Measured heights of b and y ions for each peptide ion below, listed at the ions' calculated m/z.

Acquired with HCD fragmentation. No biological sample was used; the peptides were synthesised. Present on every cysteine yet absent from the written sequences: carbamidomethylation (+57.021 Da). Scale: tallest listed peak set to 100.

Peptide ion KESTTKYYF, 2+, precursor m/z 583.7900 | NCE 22
166.086 10 y1
258.145 6 b2
329.150 29 y2
345.177 3 b3
419.719 5 b7^2+
446.225 2 b4
455.221 2 y7^2+
492.213 7 y3
501.251 100 b8^2+
547.272 6 b5
620.308 5 y4
675.367 23 b6
721.356 2 y5
822.403 4 y6
838.430 28 b7
909.435 34 y7
1001.494 10 b8
1038.478 45 y8

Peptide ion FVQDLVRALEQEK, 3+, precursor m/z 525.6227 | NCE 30
147.113 3 y1
247.144 8 b2
276.155 2 y2
404.214 2 y3
437.243 1 y7^2+
486.777 2 y8^2+
533.257 2 y4
543.319 8 y9^2+
600.833 15 y10^2+
664.862 100 y11^2+
714.396 20 y12^2+

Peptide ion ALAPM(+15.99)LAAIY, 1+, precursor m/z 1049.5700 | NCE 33
185.128 5 b2
256.166 9 b3
353.218 4 b4
500.254 100 b5
613.338 53 b6
684.375 43 b7
755.412 31 b8
794.412 20 y7
868.496 7 b9

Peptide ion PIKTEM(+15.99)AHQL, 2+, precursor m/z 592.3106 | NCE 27
132.102 9 y1
211.144 66 b2
260.160 24 y2
339.239 19 b3
397.219 15 y3
440.287 15 b4
462.734 17 b8^2+
487.242 89 y8^2+
526.763 76 b9^2+
543.784 29 y9^2+
615.292 8 y5
744.334 20 y6
787.402 8 b7
845.382 78 y7
924.461 36 b8
973.477 100 y8
1086.561 13 y9

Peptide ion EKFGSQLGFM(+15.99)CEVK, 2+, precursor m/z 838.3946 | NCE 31
147.113 30 y1
246.181 38 y2
258.145 24 b2
375.224 7 y3
405.213 62 b3
462.235 12 b4
535.254 26 y4
549.267 7 b5
677.325 8 b6
682.290 21 y5
709.826 9 y12^2+
773.873 20 y13^2+
790.409 13 b7
847.431 4 b8
886.380 100 y7
994.499 8 b9
999.464 51 y8
1127.522 16 y9
1141.535 3 b10
1214.554 20 y10
1271.576 57 y11
1301.565 3 b11
1418.644 57 y12
1430.608 8 b12
1529.676 5 b13

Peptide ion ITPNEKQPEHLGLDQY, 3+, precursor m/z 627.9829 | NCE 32
182.081 100 y1
215.139 72 b2
310.140 7 y2
406.219 2 b7^2+
425.167 3 y3
587.796 5 b10^2+
595.272 3 y5
644.338 3 b11^2+
672.849 7 b12^2+
708.356 6 y6
728.857 3 y12^2+
785.878 8 y13^2+
786.904 11 b14^2+
811.431 4 b7
834.405 33 y14^2+
845.415 6 y7
850.934 6 b15^2+
884.929 3 y15^2+
974.458 3 y8
1071.510 15 y9
1327.664 3 y11

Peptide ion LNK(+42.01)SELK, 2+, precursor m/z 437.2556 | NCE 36
147.113 81 y1
228.134 20 b2
243.140 2 b4^2+
260.197 96 y2
323.692 3 y5^2+
389.239 22 y3
398.240 21 b3
476.271 95 y4
485.272 2 b4
614.314 8 b5
646.377 76 y5
760.420 100 y6

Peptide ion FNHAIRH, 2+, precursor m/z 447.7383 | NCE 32
156.077 58 y1
248.653 27 y4^2+
262.119 8 b2
312.178 13 y2
317.183 48 y5^2+
374.204 14 y6^2+
399.178 15 b3
425.262 28 y3
470.215 7 b4
496.299 100 y4
633.358 47 y5
739.400 6 b6
747.401 5 y6

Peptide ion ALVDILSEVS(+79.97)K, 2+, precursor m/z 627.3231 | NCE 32
147.113 12 y1
185.128 100 b2
284.197 10 b3
314.111 9 y2
399.224 34 b4
512.308 11 b5
629.254 32 y5
742.338 35 y6
855.422 22 y7
970.449 45 y8
1069.518 27 y9

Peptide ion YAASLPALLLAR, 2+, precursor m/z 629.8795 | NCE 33
175.119 3 y1
235.108 30 b2
246.156 2 y2
306.145 8 b3
359.240 2 y3
377.253 9 y7^2+
393.177 5 b4
472.324 3 y4
506.261 2 b5
585.408 2 y5
656.445 3 y6
753.498 100 y7
866.582 9 y8
953.614 14 y9
1024.651 20 y10
1095.688 4 y11

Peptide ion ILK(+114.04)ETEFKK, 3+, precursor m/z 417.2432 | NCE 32
147.113 66 y1
211.642 9 y3^2+
227.175 25 b2
275.208 43 y2
422.276 50 y3
512.277 59 y7^2+
551.319 37 y4
568.819 58 y8^2+
652.366 55 y5
781.409 100 y6

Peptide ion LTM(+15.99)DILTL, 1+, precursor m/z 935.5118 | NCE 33
215.139 9 b2
233.150 2 y2
362.174 6 b3
477.201 100 b4
590.285 33 b5
703.370 7 b6
804.417 3 b7